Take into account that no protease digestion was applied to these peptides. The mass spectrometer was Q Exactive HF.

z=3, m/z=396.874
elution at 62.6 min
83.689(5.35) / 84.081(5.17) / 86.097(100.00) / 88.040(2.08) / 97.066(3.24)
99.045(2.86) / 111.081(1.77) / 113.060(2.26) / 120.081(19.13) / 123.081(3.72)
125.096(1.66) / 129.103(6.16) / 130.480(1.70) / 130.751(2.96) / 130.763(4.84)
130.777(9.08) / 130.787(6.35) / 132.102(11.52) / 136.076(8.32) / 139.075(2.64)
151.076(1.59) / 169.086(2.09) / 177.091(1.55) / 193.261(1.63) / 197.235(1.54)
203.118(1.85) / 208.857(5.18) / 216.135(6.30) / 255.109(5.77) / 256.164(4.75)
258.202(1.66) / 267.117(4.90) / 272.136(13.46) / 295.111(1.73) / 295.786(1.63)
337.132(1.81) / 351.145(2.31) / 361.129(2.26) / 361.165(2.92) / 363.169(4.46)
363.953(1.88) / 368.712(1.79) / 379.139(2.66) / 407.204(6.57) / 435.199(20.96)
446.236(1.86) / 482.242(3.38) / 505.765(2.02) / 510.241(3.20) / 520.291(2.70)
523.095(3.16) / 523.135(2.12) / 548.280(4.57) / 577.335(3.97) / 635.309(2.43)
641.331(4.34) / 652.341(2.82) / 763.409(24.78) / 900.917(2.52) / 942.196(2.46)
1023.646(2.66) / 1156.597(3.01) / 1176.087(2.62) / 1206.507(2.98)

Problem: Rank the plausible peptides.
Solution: DRYISKM[+15.9949]FL, probability 0.99

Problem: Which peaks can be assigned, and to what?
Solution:
| m/z | ion |
|---|---|
| 84.081 | immonium K-NH3 |
| 86.097 | immonium L/I |
| 88.040 | a1 |
| 120.081 | immonium F |
| 132.102 | y1 |
| 136.076 | immonium Y |
| 216.135 | internal SK |
| 255.109 | b2-NH3 |
| 267.117 | internal M[+15.9949]F-CO |
| 272.136 | b2 |
| 295.111 | internal M[+15.9949]F |
| 363.169 | internal SKM[+15.9949] |
| 368.712 | y6-H2O 2+ |
| 407.204 | a3 |
| 435.199 | b3 |
| 510.241 | internal SKM[+15.9949]F |
| 520.291 | a4 |
| 548.280 | b4 |
| 577.335 | y5-CH4SO |
| 635.309 | b5 |
| 641.331 | y5 |
| 763.409 | b6 |

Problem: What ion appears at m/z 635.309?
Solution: The signal at m/z 635.309 is annotated b5: the first 5 residues (DRYIS), charge 1+.

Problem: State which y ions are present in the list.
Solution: y1 and y5.